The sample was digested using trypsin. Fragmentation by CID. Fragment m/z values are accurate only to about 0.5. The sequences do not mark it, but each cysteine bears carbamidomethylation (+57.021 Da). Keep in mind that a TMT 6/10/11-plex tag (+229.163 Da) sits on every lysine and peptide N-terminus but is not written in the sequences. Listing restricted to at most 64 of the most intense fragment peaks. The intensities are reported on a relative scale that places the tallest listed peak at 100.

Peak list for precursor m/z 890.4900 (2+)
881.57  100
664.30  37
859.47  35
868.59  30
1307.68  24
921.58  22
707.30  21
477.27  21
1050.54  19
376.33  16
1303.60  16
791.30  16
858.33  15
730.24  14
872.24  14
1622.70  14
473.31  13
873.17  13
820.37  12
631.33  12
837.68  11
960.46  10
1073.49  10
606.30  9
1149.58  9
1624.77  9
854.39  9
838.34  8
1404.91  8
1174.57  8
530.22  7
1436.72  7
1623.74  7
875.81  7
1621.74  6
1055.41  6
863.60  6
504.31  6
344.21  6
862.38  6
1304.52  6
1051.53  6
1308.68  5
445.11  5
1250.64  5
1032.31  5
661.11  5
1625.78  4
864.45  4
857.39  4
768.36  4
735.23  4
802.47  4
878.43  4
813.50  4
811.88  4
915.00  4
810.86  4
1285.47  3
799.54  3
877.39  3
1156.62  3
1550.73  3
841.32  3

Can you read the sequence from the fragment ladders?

The neutral mass is 1778.965 Da for the 2+ precursor at m/z 890.4900.

Start at 19.018 (water plus a proton) and follow the y series from the C-terminus:
y1 376.33: +357.31 = K(+229.16)
y2 477.27: +100.94 = T
y3 606.30: +129.03 = E
y4 707.30: +101.00 = T
y5 820.37: +113.07 = L/I
y6 921.58: +101.21 = T
y7 1050.54: +128.96 = E
y8 1149.58: +99.04 = V
y9 1250.64: +101.06 = T
y10 1307.68: +57.04 = G
y11 1436.72: +129.04 = E
The whole peptide (MH+) lies 343.25 above the last y ion, matching N with the terminal +229.16

Beginning at a proton (1.007), read the b ions from the N-terminus:
b1 344.21: +343.20 = N with the terminal +229.16
b2 473.31: +129.10 = E
b3 530.22: +56.91 = G
b4 631.33: +101.11 = T
b5 730.24: +98.91 = V
b6 859.47: +129.23 = E
b7 960.46: +100.99 = T
b8 1073.49: +113.03 = L/I
b9 1174.57: +101.08 = T
b10 1303.60: +129.03 = E
Gap from the last b ion to MH+ - H2O: 458.36 = a gap, perhaps K(+229.16) + T

The matching peptide is NEGTVETLTETK; 1778.967 Da is its calculated mass. The steps do not tell L from I, so the letters chosen there are not shown by the ladders.

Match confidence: very high, 99%
Annotated peaks: 881.57 -> precursor-H2O^2, 859.47 -> b6, 1307.68 -> y10, 921.58 -> y6, 707.30 -> y4, 477.27 -> y2, 1050.54 -> y7, 376.33 -> y1, 1303.60 -> b10, 730.24 -> b5, 473.31 -> b2, 820.37 -> y5, 631.33 -> b4, 960.46 -> b7, 1073.49 -> b8, 606.30 -> y3, 1149.58 -> y8, 1174.57 -> b9, 530.22 -> b3, 1436.72 -> y11, 344.21 -> b1, 1304.52 -> b10 13C, 1051.53 -> y7 13C, 1308.68 -> y10 13C, 445.11 -> a2, 1250.64 -> y9, 802.47 -> y5-H2O, 1156.62 -> b9-H2O, 841.32 -> b6-H2O